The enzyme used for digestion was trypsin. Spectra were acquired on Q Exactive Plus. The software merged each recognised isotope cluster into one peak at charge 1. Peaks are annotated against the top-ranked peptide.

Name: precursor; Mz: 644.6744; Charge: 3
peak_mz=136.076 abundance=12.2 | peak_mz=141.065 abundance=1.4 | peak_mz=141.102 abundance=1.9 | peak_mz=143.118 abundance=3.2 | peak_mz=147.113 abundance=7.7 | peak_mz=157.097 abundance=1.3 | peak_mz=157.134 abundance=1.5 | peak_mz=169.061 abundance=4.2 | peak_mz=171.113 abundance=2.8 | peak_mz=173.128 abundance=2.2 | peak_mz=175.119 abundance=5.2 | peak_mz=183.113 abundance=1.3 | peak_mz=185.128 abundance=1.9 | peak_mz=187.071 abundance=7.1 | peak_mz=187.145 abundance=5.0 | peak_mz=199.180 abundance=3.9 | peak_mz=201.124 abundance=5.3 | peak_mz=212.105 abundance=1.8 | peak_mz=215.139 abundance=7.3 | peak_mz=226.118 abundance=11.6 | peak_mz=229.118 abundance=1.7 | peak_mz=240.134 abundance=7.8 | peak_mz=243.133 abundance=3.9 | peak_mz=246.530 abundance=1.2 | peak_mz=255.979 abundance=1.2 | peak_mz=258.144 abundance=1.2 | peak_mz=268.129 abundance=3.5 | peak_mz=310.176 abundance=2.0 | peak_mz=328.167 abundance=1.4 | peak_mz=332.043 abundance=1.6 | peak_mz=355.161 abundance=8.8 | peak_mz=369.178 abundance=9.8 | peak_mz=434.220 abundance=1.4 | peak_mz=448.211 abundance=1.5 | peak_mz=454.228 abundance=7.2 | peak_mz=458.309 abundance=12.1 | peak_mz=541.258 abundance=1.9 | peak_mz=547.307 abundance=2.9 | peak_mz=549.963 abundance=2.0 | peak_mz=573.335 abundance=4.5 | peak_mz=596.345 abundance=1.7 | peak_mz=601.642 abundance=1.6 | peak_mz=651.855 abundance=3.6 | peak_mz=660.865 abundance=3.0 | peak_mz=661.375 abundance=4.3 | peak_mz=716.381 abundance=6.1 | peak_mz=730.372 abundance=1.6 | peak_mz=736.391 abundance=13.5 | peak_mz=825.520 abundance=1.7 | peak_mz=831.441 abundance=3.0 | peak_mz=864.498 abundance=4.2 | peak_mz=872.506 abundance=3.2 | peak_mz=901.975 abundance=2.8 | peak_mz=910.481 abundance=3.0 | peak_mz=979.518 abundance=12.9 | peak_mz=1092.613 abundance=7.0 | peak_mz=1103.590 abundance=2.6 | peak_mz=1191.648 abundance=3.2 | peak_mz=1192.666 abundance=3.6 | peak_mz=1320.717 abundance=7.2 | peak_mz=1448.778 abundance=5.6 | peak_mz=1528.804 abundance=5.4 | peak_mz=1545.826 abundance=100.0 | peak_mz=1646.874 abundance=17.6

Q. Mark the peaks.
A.
* 175.119 = y1 +R
* 458.309 = y4 +GII
* 573.335 = y5 +D
* 736.391 = y6 +Y
* 864.498 = y7 +K
* 979.518 = y8 +D
* 1092.613 = y9 +I
* 596.345 = y10 2+ +V
* 1320.717 = y11 +E
* 660.865 = y11 2+
* 1448.778 = y12 +Q
* 1545.826 = y13 +P
* 1646.874 = y14 +T
* 901.975 = y16 2+ +GV
* 187.071 = b2 +EG
* 651.855 = y11-H2O 2+
* 716.381 = y12-NH3 2+
* 1528.804 = y13-NH3
* 169.061 = b2-H2O
* 268.129 = b3-H2O
* 369.178 = b4-H2O
* 258.144 = a3
* 143.118 = int. GI-CO
* 157.097 = int. GV
* 171.113 = int. GI
* 173.128 = int. VT-CO
* 183.113 = int. VT-H2O
* 201.124 = int. VT
* 226.118 = int. PQ
* 229.118 = int. EV
* 355.161 = int. PQE
* 454.228 = int. PQEV
* 136.076 = Imm-Y

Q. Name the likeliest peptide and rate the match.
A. EGVTPQEVIDKYDGIIR (very strong)

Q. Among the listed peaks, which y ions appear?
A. y1, y4, y5, y6, y7, y8, y9, y10, y11, y12, y13, y14 and y16.

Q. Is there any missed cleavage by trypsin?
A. The peptide has 1, after K11.

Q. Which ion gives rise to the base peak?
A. m/z: 1545.826 | Ion: y13 | Description: the last 13 residues (PQEVIDKYDGIIR), charge 1+